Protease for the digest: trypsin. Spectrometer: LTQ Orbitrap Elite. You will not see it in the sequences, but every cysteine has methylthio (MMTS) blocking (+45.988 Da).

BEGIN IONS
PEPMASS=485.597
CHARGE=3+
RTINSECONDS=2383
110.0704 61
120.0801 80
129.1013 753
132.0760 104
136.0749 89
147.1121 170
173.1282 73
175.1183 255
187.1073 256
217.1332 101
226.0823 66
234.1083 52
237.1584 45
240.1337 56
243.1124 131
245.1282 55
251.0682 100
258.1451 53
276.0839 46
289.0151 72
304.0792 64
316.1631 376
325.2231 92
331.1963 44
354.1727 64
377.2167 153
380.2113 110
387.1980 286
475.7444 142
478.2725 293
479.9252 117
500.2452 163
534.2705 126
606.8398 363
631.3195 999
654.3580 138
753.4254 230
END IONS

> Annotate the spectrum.
175.12 → y1
387.20 → y3
534.27 → y4
631.32 → y5
316.16 → y5^2+
380.21 → y6^2+
478.27 → y8^2+
606.84 → y10^2+
500.25 → b4
226.08 → b2-17
354.17 → b3-17
479.93 → parent-17^3+
217.13 → internal-PF-28
240.13 → internal-KE-18
245.13 → internal-PF
258.15 → internal-KE
325.22 → internal-PVK
120.08 → imm F

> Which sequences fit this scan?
{"NQKEPVKPFPDR": 0.99}

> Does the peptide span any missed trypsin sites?
Count: 1. Location: after K3.